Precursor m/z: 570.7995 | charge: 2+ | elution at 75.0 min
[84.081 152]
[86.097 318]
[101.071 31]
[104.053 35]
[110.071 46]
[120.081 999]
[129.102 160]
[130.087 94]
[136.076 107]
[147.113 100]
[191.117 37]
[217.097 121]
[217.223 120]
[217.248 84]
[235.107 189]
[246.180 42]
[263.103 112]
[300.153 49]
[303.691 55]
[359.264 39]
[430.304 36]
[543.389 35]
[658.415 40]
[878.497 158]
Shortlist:
1. FDGYDIALVK (confidence 0.99)
Modified residues: none
Calculated mass: 1139.5863 Da
Matched intensity: 82%
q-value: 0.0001
Protein: Transporter substrate-binding domain-containing protein (IGS65_005615, A0AAX1JZT6)
Location: 52-61
Organism: Streptococcus mutans
Stretches of unproven order: F1-D2, G3-Y4
Annotated peaks: 147.11 = y1 | 246.18 = y2 | 359.26 = y3 | 430.30 = y4 | 543.39 = y5 | 658.42 = y6 | 878.50 = y8 | 263.10 = b2 | 129.10 = y1-H2O | 130.09 = y1-NH3 | 235.11 = a2 | 84.08 = K-NH3 immonium | 86.10 = L/I immonium | 120.08 = F immonium | 136.08 = Y immonium

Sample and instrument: In terms of species, the sample is from Streptococcus mutans serotype C. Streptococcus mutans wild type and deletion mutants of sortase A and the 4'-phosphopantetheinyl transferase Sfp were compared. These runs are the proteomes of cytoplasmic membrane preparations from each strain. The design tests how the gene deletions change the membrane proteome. The sample: material: cytoplasmic membrane; medium: Terleckyj defined medium; genotype: sfp deletion. The protease here was trypsin. Instrument for these spectra: Q Exactive HF.